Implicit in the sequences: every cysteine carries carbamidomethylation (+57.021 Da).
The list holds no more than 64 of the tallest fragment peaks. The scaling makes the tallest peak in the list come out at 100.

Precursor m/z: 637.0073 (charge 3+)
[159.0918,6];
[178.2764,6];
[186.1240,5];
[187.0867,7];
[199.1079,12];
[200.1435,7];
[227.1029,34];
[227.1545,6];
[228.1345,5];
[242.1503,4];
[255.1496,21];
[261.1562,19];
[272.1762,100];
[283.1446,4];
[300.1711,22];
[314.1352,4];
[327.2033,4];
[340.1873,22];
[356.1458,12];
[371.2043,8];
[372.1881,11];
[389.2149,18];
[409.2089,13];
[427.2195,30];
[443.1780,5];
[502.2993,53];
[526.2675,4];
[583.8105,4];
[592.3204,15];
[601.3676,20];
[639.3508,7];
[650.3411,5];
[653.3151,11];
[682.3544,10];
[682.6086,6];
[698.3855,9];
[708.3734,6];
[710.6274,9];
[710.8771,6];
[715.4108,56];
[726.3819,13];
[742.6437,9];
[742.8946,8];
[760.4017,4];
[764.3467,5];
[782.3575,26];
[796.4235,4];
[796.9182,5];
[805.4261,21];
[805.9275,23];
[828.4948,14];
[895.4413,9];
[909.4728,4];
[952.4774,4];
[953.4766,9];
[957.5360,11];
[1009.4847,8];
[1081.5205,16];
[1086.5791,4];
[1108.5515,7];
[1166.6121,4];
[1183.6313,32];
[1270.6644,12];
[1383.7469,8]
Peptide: WIPELSPEEINVIQNK - 0.99
PTMs: none | Chemical formula: C87H137N21O27 | Calculated monoisotopic mass: 1907.9993 Da | Intensity explained: 78% | Species: Homo sapiens | Observed mass: 1908.000 Da
Fragment assignments: a(2) at 272.18 | y(6) at 715.41 | y(4) at 502.30 | int. PE at 227.10 | y(10) at 1183.63 | int. PELS at 427.22 | y(14)++ M+1 at 805.93 | b(2) at 300.17 | int. IPE at 340.19 | y(14)++ at 805.43 | y(5) at 601.37 | y(2) at 261.16 | y(3) at 389.21 | b(9) at 1081.52 | y(10)++ at 592.32 | y(7) at 828.49 | b(6) at 726.38 | int. PE-CO at 199.11 | int. PEE at 356.15 | y(11) at 1270.66 | y(8) at 957.54 | y(3)-NH3 at 372.19 | int. PELSPE at 653.32 | y(6)-NH3 at 698.39 | y(3)-H2O at 371.20 | y(12) at 1383.75 | b(5) at 639.35 | immonium W at 159.09 | b(6)-H2O at 708.37 | int. IN at 228.13 | y(14)-NH3++ at 796.92 | int. SPEE at 443.18 | b(8) at 952.48 | y(9) at 1086.58 | int. SPE at 314.14 | y(10)-NH3++ at 583.81 | y(10)-NH3 at 1166.61 | int. IQ at 242.15 | int. INV at 327.20 | y(14)-H2O++ at 796.42 | b(4) at 526.27

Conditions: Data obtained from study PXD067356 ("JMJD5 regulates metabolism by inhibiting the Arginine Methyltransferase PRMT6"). Species listed for the study: Homo sapiens and Mus musculus. Conditions of this sample: genotype: JMJD5 wild type. The peptides result from digestion with trypsin. Instrument = Orbitrap Fusion Lumos; fragmentation = HCD.